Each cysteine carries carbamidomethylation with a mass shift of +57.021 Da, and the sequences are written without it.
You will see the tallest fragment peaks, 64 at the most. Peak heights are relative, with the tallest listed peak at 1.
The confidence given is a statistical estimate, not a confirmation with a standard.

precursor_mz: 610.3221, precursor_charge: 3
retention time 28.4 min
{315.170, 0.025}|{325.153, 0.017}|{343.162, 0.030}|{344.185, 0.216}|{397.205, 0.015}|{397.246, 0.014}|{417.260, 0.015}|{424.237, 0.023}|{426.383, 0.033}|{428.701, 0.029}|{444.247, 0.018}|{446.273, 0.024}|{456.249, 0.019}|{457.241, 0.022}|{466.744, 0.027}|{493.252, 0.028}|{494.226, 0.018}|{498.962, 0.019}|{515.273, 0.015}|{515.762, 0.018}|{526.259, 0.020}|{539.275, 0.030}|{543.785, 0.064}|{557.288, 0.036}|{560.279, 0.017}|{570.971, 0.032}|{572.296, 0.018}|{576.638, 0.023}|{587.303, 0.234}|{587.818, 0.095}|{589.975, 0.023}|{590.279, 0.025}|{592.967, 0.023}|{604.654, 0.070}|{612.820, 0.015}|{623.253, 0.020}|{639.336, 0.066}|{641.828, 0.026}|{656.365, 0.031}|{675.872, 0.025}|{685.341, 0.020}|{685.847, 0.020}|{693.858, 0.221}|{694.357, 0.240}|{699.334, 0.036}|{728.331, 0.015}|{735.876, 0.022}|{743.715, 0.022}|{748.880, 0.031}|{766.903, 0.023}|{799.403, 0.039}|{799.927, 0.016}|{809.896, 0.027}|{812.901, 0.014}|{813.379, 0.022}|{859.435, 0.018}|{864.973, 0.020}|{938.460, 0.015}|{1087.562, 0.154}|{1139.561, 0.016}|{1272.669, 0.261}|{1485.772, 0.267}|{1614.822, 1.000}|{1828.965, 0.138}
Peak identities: {"y4": 446.273, "y9++": 466.744, "y10++ +P": 515.273, "y11++ +G": 543.785, "y12++ +S": 587.303, "y13 +V": 1272.669, "y14++ +N": 693.858, "y15 +V": 1485.772, "y16 +E": 1614.822, "y17+++ +L": 576.638, "b3 +TLE": 344.185, "b5 +VN": 557.288, "b6 +V": 656.365, "b15++": 735.876, "y14-NH3++": 685.341, "y16-NH3++": 799.403, "b5-H2O": 539.275, "b6-NH3": 639.336, "precursor-NH3+++": 604.654, "internal-EVN-H2O": 325.153, "internal-EVN": 343.162, "internal-LEVN": 456.249, "y14-NH3++ iso1": 685.847, "y14++ iso1": 694.357}
What it could be:
  TLEVNVSGPGSGRESALR: confident
Chemical formula: C75H129N25O28
Precursor mass error: +0.3 ppm
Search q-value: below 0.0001
Protein match: Small ribosomal subunit protein uS11 (rpsK, B8H4F7)
Organism: Caulobacter vibrioides
Stretches of unproven order: G10-E14, A16-R18

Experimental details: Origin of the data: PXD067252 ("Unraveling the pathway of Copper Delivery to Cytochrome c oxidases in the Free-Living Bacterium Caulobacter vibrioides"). Sample source (organism): Caulobacter vibrioides NA1000. Protein cleavage by trypsin. Instrument for these spectra: timsTOF Pro.